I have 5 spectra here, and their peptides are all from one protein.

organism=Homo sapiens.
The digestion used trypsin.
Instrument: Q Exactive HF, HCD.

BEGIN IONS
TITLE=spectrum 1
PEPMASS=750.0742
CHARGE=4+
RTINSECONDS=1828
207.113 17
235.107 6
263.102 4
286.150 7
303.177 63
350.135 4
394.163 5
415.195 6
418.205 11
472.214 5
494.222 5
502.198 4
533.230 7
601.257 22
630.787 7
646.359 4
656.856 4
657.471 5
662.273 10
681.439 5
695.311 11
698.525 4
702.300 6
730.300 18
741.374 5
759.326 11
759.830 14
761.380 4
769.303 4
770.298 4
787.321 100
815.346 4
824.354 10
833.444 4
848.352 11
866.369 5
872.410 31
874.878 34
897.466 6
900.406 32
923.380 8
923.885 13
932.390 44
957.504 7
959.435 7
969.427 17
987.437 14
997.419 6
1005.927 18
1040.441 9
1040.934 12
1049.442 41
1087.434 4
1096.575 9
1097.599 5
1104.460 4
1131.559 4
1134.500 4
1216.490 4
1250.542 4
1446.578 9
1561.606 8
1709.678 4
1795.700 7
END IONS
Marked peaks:
m/z 303.177: y2
m/z 418.205: y3
m/z 533.230: y4
m/z 662.273: y5
m/z 848.352: y6
m/z 1104.460: y8
m/z 630.787: y9++
m/z 695.311: y10++
m/z 759.830: y11++
m/z 824.354: y12++
m/z 874.878: y13++
m/z 932.390: y14++
m/z 1005.927: y15++
m/z 1049.442: y16++
m/z 286.150: b2
m/z 415.195: b3
m/z 472.214: b4
m/z 601.257: b5
m/z 730.300: b6
m/z 787.321: b7
m/z 394.163: b7++
m/z 900.406: b8
m/z 987.437: b9
m/z 494.222: b9++
m/z 1134.500: b10
m/z 1087.434: y8-NH3
m/z 815.346: y12-H2O++
m/z 866.369: y13-NH3++
m/z 923.380: y14-H2O++
m/z 923.885: y14-NH3++
m/z 997.419: y15-NH3++
m/z 1040.441: y16-H2O++
m/z 1040.934: y16-NH3++
m/z 769.303: b7-H2O
m/z 770.298: b7-NH3
m/z 969.427: b9-H2O
m/z 702.300: a6
m/z 759.326: a7
m/z 872.410: a8
m/z 207.113: internal-SF-CO
m/z 235.107: internal-SF
m/z 263.102: internal-FD
m/z 350.135: internal-SFD
Call: REEGEEGISFDTEEERQQWEDDQR, probability 99%

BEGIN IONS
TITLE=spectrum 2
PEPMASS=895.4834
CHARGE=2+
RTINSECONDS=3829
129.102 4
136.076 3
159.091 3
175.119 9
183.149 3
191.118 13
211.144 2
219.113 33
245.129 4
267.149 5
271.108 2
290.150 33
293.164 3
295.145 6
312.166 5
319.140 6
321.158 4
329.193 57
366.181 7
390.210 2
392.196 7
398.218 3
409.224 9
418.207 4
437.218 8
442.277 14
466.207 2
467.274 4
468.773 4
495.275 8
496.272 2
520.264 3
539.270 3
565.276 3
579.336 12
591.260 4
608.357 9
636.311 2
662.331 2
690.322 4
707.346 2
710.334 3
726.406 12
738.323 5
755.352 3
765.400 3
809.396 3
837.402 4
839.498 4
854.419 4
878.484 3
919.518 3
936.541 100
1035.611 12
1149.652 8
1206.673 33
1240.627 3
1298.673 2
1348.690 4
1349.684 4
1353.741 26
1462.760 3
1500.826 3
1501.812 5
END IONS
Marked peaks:
m/z 175.119: y1
m/z 329.193: y3
m/z 442.277: y4
m/z 579.336: y5
m/z 726.406: y6
m/z 936.541: y8
m/z 468.773: y8++
m/z 1035.611: y9
m/z 1149.652: y10
m/z 1206.673: y11
m/z 1353.741: y12
m/z 219.113: b2
m/z 290.150: b3
m/z 437.218: b4
m/z 755.352: b7
m/z 854.419: b8
m/z 1348.690: b12
m/z 312.166: y3-NH3
m/z 919.518: y8-NH3
m/z 738.323: b7-NH3
m/z 191.118: a2
m/z 409.224: a4
m/z 183.149: internal-PI-CO
m/z 211.144: internal-PI
m/z 267.149: internal-FF-CO
m/z 295.145: internal-FF
m/z 319.140: internal-FGN
m/z 366.181: internal-AFF
m/z 398.218: internal-IFH
m/z 418.207: internal-FGNV
m/z 466.207: internal-FFGN
m/z 495.275: internal-PIFH
m/z 608.357: internal-PIFHI
m/z 1349.684: b12 iso1
Call: FAAFFGNVPIFHIPGR, probability 99%

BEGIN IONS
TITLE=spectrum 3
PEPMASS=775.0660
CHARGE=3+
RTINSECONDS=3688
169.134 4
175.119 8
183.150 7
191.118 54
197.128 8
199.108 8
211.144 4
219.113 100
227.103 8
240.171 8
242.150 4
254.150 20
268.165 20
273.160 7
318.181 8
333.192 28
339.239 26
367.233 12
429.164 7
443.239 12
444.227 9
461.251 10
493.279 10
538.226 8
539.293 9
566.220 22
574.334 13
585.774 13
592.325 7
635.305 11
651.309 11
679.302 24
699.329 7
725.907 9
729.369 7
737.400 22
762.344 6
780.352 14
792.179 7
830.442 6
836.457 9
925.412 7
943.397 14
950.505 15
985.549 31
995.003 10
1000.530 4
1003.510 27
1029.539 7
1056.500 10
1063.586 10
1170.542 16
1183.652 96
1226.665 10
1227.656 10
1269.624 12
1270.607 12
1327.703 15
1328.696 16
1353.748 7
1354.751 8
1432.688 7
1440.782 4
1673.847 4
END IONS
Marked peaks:
m/z 333.192: y2
m/z 461.251: y3
m/z 574.334: y4
m/z 737.400: y5
m/z 836.457: y6
m/z 950.505: y7
m/z 1063.586: y8
m/z 1226.665: y9
m/z 1327.703: y10
m/z 1440.782: y11
m/z 1003.510: y16++
m/z 219.113: b2
m/z 318.181: b3
m/z 443.239: y3-H2O
m/z 444.227: y3-NH3
m/z 995.003: y16-NH3++
m/z 191.118: a2
m/z 268.165: internal-AVP
m/z 429.164: internal-PESD
m/z 566.220: internal-PESDH
m/z 679.302: internal-PESDHL
m/z 1328.696: y10 iso1
Call: FAVPESDHLTYLNVYLQWK, probability 99%

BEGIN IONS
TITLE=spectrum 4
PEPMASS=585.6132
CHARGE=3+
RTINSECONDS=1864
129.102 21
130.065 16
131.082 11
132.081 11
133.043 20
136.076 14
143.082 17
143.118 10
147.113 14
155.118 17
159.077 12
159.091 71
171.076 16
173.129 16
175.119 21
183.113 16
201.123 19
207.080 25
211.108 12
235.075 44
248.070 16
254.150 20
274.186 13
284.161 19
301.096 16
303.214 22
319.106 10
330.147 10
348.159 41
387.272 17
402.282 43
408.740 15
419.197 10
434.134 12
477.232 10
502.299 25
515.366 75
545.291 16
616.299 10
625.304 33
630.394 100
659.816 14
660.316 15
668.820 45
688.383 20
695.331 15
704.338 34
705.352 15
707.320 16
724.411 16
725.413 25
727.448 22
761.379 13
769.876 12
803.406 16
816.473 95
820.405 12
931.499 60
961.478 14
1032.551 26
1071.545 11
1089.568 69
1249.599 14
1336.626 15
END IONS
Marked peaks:
m/z 147.113: y1
m/z 303.214: y2
m/z 402.282: y3
m/z 515.366: y4
m/z 630.394: y5
m/z 816.473: y6
m/z 408.740: y6++
m/z 931.499: y7
m/z 1032.551: y8
m/z 1089.568: y9
m/z 545.291: y9++
m/z 1249.599: y10
m/z 625.304: y10++
m/z 1336.626: y11
m/z 668.820: y11++
m/z 704.338: y12++
m/z 235.075: b2
m/z 348.159: b3
m/z 419.197: b4
m/z 129.102: y1-H2O
m/z 616.299: y10-H2O++
m/z 659.816: y11-H2O++
m/z 695.331: y12-H2O++
m/z 171.076: b2-CH4SO
m/z 284.161: b3-CH4SO
m/z 330.147: b3-H2O
m/z 207.080: a2
m/z 131.082: internal-AS-CO
m/z 159.077: internal-AS
m/z 173.129: internal-SL-CO
m/z 183.113: internal-SL-H2O
m/z 201.123: internal-SL
m/z 248.070: internal-SC[Carbamidomethyl]
m/z 301.096: internal-ASC[Carbamidomethyl]-H2O
m/z 319.106: internal-ASC[Carbamidomethyl]
m/z 434.134: internal-C[Carbamidomethyl]GTD
m/z 133.043: imm C(cam)
m/z 159.091: imm W
m/z 660.316: y11-H2O++ iso1
Call: M[Oxidation]SLASC[Carbamidomethyl]GTDWDIVRK, probability 99%

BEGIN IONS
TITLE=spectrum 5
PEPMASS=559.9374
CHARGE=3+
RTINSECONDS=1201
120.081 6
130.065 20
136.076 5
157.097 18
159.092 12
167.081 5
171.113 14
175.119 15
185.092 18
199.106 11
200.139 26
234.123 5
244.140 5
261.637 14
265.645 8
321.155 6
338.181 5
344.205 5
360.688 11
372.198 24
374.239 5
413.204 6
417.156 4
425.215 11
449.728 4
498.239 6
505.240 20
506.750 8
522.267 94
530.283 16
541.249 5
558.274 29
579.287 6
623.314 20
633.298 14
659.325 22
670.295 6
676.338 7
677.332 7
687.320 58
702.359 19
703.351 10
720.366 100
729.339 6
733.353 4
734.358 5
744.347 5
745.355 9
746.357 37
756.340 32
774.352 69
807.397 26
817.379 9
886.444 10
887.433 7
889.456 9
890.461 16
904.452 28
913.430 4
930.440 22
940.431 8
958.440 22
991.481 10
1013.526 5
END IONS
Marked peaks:
m/z 175.119: y1
m/z 338.181: y2
m/z 425.215: y3
m/z 522.267: y4
m/z 261.637: y4++
m/z 623.314: y5
m/z 720.366: y6
m/z 360.688: y6++
m/z 807.397: y7
m/z 904.452: y8
m/z 991.481: y9
m/z 244.140: b2
m/z 372.198: b3
m/z 558.274: b4
m/z 687.320: b5
m/z 774.352: b6
m/z 958.440: b8
m/z 321.155: y2-NH3
m/z 505.240: y4-NH3
m/z 702.359: y6-H2O
m/z 886.444: y8-H2O
m/z 887.433: y8-NH3
m/z 541.249: b4-NH3
m/z 670.295: b5-NH3
m/z 756.340: b6-H2O
m/z 940.431: b8-H2O
m/z 344.205: a3
m/z 530.283: a4
m/z 659.325: a5
m/z 746.357: a6
m/z 930.440: a8
m/z 157.097: internal-SP-CO
m/z 167.081: internal-SP-H2O
m/z 171.113: internal-PT-CO
m/z 185.092: internal-SP
m/z 199.106: internal-PT
m/z 136.076: imm Y
m/z 159.092: imm W
Call: RSQWESPSPTPSYR, probability 99%

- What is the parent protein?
  Pre-mRNA-splicing factor ATP-dependent RNA helicase PRP16 (DHX38, Q92620).

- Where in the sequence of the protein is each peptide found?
  RSQWESPSPTPSYR (227-240), REEGEEGISFDTEEERQQWEDDQR (297-320), FAAFFGNVPIFHIPGR (692-707), FAVPESDHLTYLNVYLQWK (1001-1019), MSLASCGTDWDIVRK (1057-1071).

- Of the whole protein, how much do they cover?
  The covered part amounts to 88 of 1227 residues (7%).